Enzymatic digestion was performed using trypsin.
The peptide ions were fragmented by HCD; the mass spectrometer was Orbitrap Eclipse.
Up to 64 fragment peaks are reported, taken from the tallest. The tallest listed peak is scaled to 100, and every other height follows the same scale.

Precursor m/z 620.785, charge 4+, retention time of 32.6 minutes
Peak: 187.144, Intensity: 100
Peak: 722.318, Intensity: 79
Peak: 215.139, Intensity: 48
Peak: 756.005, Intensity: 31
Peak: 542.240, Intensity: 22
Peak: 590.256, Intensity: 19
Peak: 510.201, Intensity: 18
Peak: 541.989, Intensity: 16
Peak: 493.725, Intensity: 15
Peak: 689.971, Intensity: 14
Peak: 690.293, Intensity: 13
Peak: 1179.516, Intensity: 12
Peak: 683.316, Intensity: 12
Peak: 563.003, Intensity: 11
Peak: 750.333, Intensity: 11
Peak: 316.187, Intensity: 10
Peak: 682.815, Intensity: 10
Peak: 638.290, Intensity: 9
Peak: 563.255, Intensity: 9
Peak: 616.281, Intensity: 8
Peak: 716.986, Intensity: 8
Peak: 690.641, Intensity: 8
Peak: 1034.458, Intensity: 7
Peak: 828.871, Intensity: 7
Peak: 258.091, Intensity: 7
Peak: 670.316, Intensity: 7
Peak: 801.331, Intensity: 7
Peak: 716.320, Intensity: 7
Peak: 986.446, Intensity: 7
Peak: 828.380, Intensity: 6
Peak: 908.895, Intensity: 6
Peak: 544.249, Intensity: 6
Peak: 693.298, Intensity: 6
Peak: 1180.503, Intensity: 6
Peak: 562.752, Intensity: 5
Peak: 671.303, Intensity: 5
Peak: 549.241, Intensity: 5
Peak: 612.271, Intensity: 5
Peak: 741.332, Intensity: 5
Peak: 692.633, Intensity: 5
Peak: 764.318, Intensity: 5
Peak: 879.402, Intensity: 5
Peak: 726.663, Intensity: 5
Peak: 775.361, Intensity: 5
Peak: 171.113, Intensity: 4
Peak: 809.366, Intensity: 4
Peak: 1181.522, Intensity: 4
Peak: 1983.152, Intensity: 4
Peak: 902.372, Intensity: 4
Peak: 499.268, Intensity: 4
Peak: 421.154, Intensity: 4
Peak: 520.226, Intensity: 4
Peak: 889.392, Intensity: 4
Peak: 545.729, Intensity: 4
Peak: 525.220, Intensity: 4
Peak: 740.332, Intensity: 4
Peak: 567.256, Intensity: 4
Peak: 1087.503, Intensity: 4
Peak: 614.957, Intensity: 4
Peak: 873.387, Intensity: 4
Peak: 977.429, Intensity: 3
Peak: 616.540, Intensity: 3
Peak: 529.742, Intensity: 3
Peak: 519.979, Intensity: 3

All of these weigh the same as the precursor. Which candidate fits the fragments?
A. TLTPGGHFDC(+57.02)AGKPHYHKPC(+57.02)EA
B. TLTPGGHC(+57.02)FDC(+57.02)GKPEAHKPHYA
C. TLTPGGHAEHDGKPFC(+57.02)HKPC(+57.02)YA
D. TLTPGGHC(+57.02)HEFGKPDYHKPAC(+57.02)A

C, that is, TLTPGGHAEHDGKPFC(+57.02)HKPC(+57.02)YA.

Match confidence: 99%
Identified fragments: a2 187.144 | y19+++ 722.318 | b2 215.139 | y20+++ 756.005 | y19++++ isotope 542.240 | y9++ 590.256 | y4 510.201 | y19++++ 541.989 | y18+++ 689.971 | y9 1179.516 | y11++ isotope 683.316 | b3 316.187 | y11++ 682.815 | y5 638.290 | precursor-H2O++++ 616.281 | y18++ 1034.458 | int(PC(+57.02)) 258.091 | int(PFC(+57.02)HK) 670.316 | y15++ 908.895 | int(PGGHAE) 549.241 | y6 775.361 | y21-NH3++ 1181.522 | int(PC(+57.02)Y) 421.154 | y12++ 740.332 | y20++++ 567.256 | b17+++ 614.957 | y14++ 873.387 | y16++ 977.429 | precursor-NH3++++ 616.540